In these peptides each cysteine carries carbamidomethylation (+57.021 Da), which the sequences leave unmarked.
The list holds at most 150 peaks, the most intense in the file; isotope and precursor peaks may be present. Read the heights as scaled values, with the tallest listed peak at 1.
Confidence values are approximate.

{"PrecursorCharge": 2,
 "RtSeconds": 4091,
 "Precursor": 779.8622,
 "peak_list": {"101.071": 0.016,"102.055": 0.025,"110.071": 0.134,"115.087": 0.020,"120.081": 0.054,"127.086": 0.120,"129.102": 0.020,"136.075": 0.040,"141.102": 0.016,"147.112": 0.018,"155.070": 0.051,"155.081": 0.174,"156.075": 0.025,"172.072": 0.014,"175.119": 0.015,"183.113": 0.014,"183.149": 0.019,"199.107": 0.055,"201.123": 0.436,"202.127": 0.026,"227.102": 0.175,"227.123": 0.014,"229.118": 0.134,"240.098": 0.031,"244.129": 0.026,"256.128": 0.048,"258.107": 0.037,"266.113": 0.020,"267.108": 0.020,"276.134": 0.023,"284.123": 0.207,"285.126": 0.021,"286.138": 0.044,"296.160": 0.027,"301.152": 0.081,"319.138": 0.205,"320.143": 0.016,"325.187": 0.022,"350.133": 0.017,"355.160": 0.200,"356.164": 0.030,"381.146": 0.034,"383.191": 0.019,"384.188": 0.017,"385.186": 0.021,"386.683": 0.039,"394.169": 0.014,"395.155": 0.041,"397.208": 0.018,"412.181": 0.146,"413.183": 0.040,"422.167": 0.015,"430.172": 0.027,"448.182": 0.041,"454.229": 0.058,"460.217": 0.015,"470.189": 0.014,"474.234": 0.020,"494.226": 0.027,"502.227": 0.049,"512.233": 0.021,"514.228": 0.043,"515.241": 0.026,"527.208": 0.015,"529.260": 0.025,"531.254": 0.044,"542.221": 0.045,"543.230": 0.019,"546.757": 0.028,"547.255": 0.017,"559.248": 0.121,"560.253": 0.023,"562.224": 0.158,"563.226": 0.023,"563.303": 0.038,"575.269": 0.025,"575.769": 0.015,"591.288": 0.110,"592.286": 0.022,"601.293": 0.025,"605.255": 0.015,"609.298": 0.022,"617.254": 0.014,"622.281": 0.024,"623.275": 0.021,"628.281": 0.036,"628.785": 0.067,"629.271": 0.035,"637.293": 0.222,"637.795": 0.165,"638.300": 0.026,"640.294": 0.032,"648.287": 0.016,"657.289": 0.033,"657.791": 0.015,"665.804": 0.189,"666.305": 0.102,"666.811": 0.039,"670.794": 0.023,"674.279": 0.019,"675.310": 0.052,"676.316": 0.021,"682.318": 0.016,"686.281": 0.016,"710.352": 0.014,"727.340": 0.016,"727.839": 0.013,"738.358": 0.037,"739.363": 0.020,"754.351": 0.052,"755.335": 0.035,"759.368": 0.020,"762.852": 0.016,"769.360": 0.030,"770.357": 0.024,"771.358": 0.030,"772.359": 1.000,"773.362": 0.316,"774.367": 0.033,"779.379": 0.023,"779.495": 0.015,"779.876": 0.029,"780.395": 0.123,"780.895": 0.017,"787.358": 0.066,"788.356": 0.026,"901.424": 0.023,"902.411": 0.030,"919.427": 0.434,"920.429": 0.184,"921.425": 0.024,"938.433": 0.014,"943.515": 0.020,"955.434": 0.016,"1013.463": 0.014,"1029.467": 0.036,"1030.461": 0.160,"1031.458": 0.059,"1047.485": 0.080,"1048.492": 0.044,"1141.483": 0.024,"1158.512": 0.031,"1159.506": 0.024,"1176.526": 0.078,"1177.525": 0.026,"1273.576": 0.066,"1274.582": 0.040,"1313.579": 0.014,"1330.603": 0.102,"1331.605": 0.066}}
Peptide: DIGPEQFPINEHY, 99%
Modifications: none
Molecular formula: C71H99N17O23
Calculated monoisotopic mass: 1557.7100 Da
Mass error: -0.1 ppm
Protein match: Ubiquitin carboxyl-terminal hydrolase 46 (USP46, P62068)
Position in protein: 22-34
Organism: Homo sapiens
Observed mass: 1557.710 Da
Residues whose order the peaks leave open: D1-I2, H12-Y13
Labelled peaks:
| m/z | ion |
|---|---|
| 772.359 | y6 |
| 201.123 | a2 |
| 919.427 | y7 |
| 773.362 | y6 13C |
| 637.293 | y10²⁺ |
| 284.123 | internal GPE |
| 319.138 | y2 |
| 355.160 | internal PEQ |
| 665.804 | y11²⁺ |
| 920.429 | y7 13C |
| 227.102 | internal PE |
| 155.081 | internal GP |
| 637.795 | y10²⁺ 13C |
| 1030.461 | y8-NH3 |
| 562.224 | y4 |
| 412.181 | internal GPEQ |
| 110.071 | immonium H |
| 229.118 | b2 |
| 127.086 | internal GP-CO |
| 591.288 | internal PINEH |
| 1330.603 | y11 |
| 666.305 | y11²⁺ 13C |
| 1047.485 | y8 |
| 1176.526 | y9 |
| 628.785 | y10-NH3²⁺ |
| 1331.605 | y11 13C |
| 787.358 | b7 |
| 1273.576 | y10 |
| 1031.458 | y8-NH3 13C |
| 454.229 | internal PINE |
| 199.107 | internal PE-CO |
| 120.081 | immonium F |
| 754.351 | y6-H2O |
| 675.310 | y5 |
| 502.227 | internal PEQF |
| 286.138 | b3 |
| 1048.492 | y8 13C |
| 448.182 | y3 |
| 413.183 | internal GPEQ 13C |
| 136.075 | immonium Y |
| 1274.582 | y10 13C |
| 666.811 | y11²⁺ 13C2 |
| 386.683 | y6²⁺ |
| 258.107 | internal EQ |
| 1029.467 | y8-H2O |
| 755.335 | y6-NH3 |
| 774.367 | y6 13C2 |
| 640.294 | b6 |
| 1158.512 | y9-H2O |
| 240.098 | internal EQ-H2O |
| 356.164 | internal PEQ 13C |
| 430.172 | y3-H2O |
| 494.226 | b5-H2O |
| 1177.525 | y9 13C |
| 788.356 | b7 13C |
| 515.241 | y8-H2O²⁺ |
| 202.127 | a2 13C |
| 638.300 | y10²⁺ 13C2 |
| 102.055 | immonium E |
| 921.425 | y7 13C2 |
| 1159.506 | y9-H2O 13C |
| 622.281 | b6-H2O |
| 901.424 | y7-H2O |
| 563.226 | y4 13C |
| 276.134 | internal QF |
| 592.286 | internal PINEH 13C |
| 325.187 | internal PIN |
| 285.126 | internal GPE 13C |
| 512.233 | b5 |
| 676.316 | y5 13C |
| 759.368 | a7 |
| 267.108 | internal EH |
| 266.113 | internal GPE-H2O |
| 383.191 | b4 |
| 397.208 | internal IGPE |
| 101.071 | immonium Q |
| 320.143 | y2 13C |
| 460.217 | y7²⁺ |
| 1313.579 | y11-NH3 |

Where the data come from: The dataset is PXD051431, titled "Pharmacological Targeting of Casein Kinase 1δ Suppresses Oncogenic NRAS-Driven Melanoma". Origin (species): Homo sapiens. Conditions of this sample: material: cells; treatment: bait: FLAG-S-USP46; extract: tandem affinity purification (anti-FLAG then S-protein). Proteolytic enzyme: trypsin. Run on Q Exactive, fragmented with HCD.